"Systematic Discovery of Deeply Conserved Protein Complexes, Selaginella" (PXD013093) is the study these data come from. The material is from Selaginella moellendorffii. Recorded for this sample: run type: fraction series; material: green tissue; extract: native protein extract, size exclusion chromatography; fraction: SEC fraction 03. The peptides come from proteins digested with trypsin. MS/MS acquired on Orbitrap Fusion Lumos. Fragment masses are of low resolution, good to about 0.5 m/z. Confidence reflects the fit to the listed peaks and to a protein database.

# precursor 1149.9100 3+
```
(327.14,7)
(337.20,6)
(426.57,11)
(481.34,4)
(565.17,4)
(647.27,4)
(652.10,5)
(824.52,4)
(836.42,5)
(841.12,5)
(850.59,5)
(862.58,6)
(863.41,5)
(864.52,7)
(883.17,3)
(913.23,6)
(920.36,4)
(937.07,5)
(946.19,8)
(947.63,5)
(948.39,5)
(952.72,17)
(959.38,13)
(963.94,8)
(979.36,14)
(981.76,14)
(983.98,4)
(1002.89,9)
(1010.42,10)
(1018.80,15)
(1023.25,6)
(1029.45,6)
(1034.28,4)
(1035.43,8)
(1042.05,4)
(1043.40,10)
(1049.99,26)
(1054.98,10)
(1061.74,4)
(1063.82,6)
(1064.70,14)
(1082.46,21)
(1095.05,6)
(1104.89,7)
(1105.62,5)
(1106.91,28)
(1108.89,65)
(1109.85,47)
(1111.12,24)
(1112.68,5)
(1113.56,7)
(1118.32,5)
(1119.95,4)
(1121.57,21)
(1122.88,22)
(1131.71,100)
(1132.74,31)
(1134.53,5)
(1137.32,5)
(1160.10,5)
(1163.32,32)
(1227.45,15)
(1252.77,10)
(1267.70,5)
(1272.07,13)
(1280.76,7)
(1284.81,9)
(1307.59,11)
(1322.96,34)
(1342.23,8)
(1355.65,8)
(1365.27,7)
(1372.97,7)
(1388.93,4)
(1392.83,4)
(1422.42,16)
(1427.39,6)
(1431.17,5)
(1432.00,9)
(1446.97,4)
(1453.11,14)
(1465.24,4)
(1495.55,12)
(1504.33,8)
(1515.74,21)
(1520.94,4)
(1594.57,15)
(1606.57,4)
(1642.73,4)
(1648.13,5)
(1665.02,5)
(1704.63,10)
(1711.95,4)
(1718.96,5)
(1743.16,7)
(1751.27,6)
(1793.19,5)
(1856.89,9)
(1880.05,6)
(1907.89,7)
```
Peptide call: LKMVLSYVDNLPTGNEEGLFYALDLGGTN(deam)FR
Estimated confidence: weak, 60%
Runners-up: anything else - weak, 40%
Observed mass: 3446.708 Da
Ion assignments:
952.72 → b17(2+)
959.38 → y17(2+)
1064.70 → y10
1111.12 → b20(2+)
1163.32 → b10
1227.45 → y11
1284.81 → b23(2+)
1307.59 → y24(2+)
1342.23 → b24(2+)
1355.65 → b12-H2O
1388.93 → y25(2+)
1427.39 → b26(2+)
1432.00 → y26(2+)